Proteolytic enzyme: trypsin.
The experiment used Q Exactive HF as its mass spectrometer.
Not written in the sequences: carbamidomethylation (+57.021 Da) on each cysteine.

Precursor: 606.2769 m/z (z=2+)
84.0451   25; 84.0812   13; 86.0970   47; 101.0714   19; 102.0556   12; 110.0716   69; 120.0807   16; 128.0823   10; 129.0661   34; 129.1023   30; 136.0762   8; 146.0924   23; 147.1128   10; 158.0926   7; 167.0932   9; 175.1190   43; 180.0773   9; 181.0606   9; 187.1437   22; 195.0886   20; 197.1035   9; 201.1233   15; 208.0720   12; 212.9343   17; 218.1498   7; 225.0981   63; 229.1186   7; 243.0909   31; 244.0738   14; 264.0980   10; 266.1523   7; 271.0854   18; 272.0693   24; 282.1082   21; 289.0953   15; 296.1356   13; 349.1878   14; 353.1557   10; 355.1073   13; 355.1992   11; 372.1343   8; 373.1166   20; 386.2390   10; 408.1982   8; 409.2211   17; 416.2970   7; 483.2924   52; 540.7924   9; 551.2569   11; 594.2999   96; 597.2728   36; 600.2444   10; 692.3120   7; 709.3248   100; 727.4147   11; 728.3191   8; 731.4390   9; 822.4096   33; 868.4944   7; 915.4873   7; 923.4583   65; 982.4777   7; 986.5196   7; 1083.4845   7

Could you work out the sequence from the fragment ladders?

Taking the precursor at m/z 606.2769 with its charge of 2+, we get a neutral mass of 1210.539 Da.

y series, read from the C-terminus, starting from water plus a proton (19.018):
y1 175.1190: +156.1012 = R
y3 409.2211: +234.1021 = a gap, perhaps A + Y, or F + S, or H + P
y5 594.2999: +185.0788 = a gap, perhaps A + N, or G + Q
y6 709.3248: +115.0249 = D
y7 822.4096: +113.0848 = L/I
y8 923.4583: +101.0487 = T
y9 1083.4845: +160.0262 = C(+57.02)
Subtracting the last y ion from MH+: 128.06 = Q

Result: QCTLD[gap 185.0788][gap 234.1021]R, incomplete where a mass is shown. I and L are not distinguished.

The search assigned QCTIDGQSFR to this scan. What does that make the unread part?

The gap of 185.0788 is GQ, calculated 185.080.
The gap of 234.1021 is SF, calculated 234.100.
Whole peptide: calculated 1210.540 Da, measured 1210.539.

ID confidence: secure
Labelled peaks:
mz,ion
709.32,y6
594.30,y5
923.46,y8
86.10,imm. L/I
175.12,y1
597.27,precursor-H2O^2
822.41,y7
84.05,imm. Q-NH3
272.07,b2-NH3
373.12,b3-NH3
101.07,a1
271.09,b2-H2O
409.22,y3
120.08,imm. F
201.12,internal-ID-CO
289.10,b2
600.24,b5-H2O
372.13,b3-H2O
1083.48,y9
158.09,y1-NH3
229.12,internal-ID
Probably mixed in: SHAGMPFPPAAK (2+, m/z 605.81): y1 147.11, y2 218.15, b2 225.10, b3 296.14, b4 353.16, y4 386.24, y5 483.29, y7 727.41, b7 728.32